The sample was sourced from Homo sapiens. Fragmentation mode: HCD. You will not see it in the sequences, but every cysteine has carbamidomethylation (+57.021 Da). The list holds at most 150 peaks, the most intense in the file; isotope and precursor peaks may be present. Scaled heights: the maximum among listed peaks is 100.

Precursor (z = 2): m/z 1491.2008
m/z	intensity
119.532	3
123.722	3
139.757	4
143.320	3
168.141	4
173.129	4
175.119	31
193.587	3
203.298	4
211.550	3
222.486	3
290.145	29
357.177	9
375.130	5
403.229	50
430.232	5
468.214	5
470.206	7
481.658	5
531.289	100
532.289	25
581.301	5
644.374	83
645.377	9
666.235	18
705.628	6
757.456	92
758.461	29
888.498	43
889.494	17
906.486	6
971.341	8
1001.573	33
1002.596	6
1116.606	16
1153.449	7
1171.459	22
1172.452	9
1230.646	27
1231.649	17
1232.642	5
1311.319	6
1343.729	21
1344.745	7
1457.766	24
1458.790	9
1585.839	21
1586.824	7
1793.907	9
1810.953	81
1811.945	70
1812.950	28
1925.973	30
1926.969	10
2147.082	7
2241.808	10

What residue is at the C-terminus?
Arginine, i.e. R.

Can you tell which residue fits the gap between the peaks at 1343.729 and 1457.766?
Here the gap is 114.037, a match for asparagine (N) with its residue mass of 114.043.

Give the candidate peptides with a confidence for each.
{"SISSMSENGYDPQQNLNDLMLLQLDR": "99%"}

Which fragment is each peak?
173.129 = a2; 175.119 = y1; 290.145 = y2; 357.177 = b4-H2O; 403.229 = y3; 531.289 = y4; 532.289 = y4 13C; 581.301 = int PQQNL; 644.374 = y5; 645.377 = y5 13C; 757.456 = y6; 758.461 = y6 13C; 888.498 = y7; 889.494 = y7 13C; 1001.573 = y8; 1116.606 = y9; 1153.449 = b11-H2O; 1171.459 = b11; 1172.452 = b11 13C; 1230.646 = y10; 1231.649 = y10 13C; 1232.642 = y10 13C2; 1343.729 = y11; 1457.766 = y12; 1585.839 = y13; 1793.907 = y15-NH3; 1810.953 = y15; 1811.945 = y15 13C; 1812.950 = y15 13C2; 1925.973 = y16; 1926.969 = y16 13C